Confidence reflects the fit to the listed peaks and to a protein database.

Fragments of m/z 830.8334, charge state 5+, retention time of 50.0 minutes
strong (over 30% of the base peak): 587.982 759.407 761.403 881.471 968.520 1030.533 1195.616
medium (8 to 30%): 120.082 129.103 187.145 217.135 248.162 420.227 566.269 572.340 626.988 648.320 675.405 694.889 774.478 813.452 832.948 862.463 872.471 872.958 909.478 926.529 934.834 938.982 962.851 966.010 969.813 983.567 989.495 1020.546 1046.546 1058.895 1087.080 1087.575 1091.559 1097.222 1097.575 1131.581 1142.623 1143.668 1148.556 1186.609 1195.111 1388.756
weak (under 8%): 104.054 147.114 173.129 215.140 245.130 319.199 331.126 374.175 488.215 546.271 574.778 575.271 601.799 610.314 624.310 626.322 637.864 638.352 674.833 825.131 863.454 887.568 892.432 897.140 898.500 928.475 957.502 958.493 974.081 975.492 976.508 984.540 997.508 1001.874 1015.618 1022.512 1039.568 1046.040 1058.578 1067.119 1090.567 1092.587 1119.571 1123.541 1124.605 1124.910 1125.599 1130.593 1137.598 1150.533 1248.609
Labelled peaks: 147.114 [y1], 248.162 [y2], 319.199 [y3], 675.405 [y6], 774.478 [y7], 887.568 [y8], 1015.618 [y9], 1143.668 [y11], 572.340 [y11^2+], 637.864 [y12^2+], 1388.756 [y13], 694.889 [y13^2+], 759.407 [y14^2+], 832.948 [y15^2+], 881.471 [y16^2+], 587.982 [y16^3+], 938.982 [y17^2+], 626.322 [y17^3+], 989.495 [y18^2+], 1046.040 [y19^2+], 897.140 [y24^3+], 934.834 [y25^3+], 968.520 [y26^3+], 1020.546 [y28^3+], 1058.895 [y29^3+], 1130.593 [y31^3+], 420.227 [b4], 648.320 [b6], 761.403 [b7], 862.463 [b8], 976.508 [b9], 546.271 [b10^2+], 1148.556 [b11], 574.778 [b11^2+], 624.310 [b12^2+], 674.833 [b13^2+], 909.478 [b17^2+], 966.010 [b18^2+], 1030.533 [b19^2+], 1087.080 [b20^2+], 1137.598 [b21^2+], 1195.111 [b22^2+], 129.103 [y1-H2O], 872.471 [y16-H2O^2+], 872.958 [y16-NH3^2+], 958.493 [b9-H2O], 566.269 [b11-NH3^2+], 957.502 [b18-NH3^2+], 1186.609 [b22-NH3^2+], 187.145 [int. IT-CO], 215.140 [int. IT], 217.135 [int. PF-CO], 245.130 [int. PF], 331.126 [int. TND], 374.175 [int. PFE], 488.215 [int. PFEN], 104.054 [imm M], 120.082 [imm F], 1046.546 [y19^2+ isotope], 1087.575 [b20^2+ isotope], 1195.616 [b22^2+ isotope]
Sequence: KFGSPMITNDGVTIAREIELTDPFENMGAQLVKEVATK (99%)
Chemical formula: C182H297N47O59S2; Calculated monoisotopic mass: 4149.1126 Da; Explained intensity: 76%; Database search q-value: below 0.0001; Protein: Chaperonin GroEL (groEL, A0A1M6E6S5); Measured neutral mass: 4149.131 Da; Residues whose order the peaks leave open: K1-S4, P5-M6, A15-E17, G28-A29, K33-V35

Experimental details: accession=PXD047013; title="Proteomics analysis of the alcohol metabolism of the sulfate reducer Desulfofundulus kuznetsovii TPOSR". The sample is from Desulfofundulus sp. TPOSR. Experimental condition: strain: TPOSR (DSM 110707); genome: GCF_011393055.1; material: cells; treatment: lactate (20 mM) as electron donor; time: mid-exponential phase. Enzyme: trypsin. Precursors were fragmented using HCD; instrument: Orbitrap Exploris 480.